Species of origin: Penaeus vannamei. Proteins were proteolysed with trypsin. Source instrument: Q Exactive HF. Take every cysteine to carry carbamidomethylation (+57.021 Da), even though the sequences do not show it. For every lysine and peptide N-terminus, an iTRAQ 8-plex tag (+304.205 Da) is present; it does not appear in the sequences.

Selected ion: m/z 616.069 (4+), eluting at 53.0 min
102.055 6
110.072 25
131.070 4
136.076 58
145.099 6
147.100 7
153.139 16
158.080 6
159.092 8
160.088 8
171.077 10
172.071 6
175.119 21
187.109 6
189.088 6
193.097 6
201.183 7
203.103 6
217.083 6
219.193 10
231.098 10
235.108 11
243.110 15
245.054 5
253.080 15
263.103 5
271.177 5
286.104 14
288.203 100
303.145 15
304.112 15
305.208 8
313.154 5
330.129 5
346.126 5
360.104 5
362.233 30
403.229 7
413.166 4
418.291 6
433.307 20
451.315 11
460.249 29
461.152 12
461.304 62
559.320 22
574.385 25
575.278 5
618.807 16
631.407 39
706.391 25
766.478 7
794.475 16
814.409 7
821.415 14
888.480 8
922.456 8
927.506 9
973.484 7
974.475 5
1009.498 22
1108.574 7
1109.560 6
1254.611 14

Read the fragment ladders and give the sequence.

The precursor's neutral mass is 2460.247 Da, given m/z 616.069 and charge 4+.

Here is the y series, read from the C-terminus and starting from water plus a proton (19.018):
y1 175.119: +156.101 = R
y2 288.203: +113.084 = L/I
y3 403.229: +115.026 = D
y4 460.249: +57.020 = G
y5 559.320: +99.071 = V
y6 706.391: +147.071 = F
y7 821.415: +115.024 = D
y8 922.456: +101.041 = T
y9 1009.498: +87.042 = S
y10 1108.574: +99.076 = V
End of the y ladder to MH+: 1352.68 = a stretch that the mass alone does not identify

Starting from a proton (1.007), the b series reads from the N-terminus:
b1 362.233: +361.226 = G with the terminal +304.21
b2 461.304: +99.071 = V
b3 574.385: +113.081 = L/I
b4 631.407: +57.022 = G
b5 794.475: +163.068 = Y
b? 1254.611: +460.136 = a stretch that the mass alone does not identify

Across the two ladders, b 1254.611 to the complement of y 1108.574: 99.08 = V

That gives GVLGY(460.136 Da)VVSTDFVGDLR; these steps do not settle the rest. L is written for L/I.

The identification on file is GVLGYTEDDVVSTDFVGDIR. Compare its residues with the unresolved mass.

460.136: TEDD, 460.144 by calculation
Calculated mass 2460.233 Da; observed 2460.247 Da.

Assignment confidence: firm
Fragment ions: immonium E 102.055, immonium Y 136.076, internal ST-H2O 171.077, y1 175.119, internal VS 187.109, internal ST 189.088, internal TE-CO 203.103, internal TD 217.083, internal TE 231.098, internal DF-CO 235.108, internal DF 263.103, y2-NH3 271.177, internal STD-H2O 286.104, y2 288.203, internal STD 304.112, internal DDV 330.129, internal TED 346.126, internal EDD 360.104, b1 362.233, y3 403.229, a2 433.307, y4 460.249, internal TEDD 461.152, b2 461.304, y5 559.320, b3 574.385, b4 631.407, y6 706.391, a5 766.478, b5 794.475, y7 821.415, y8 922.456, y9 1009.498, y10 1108.574, b9 1254.611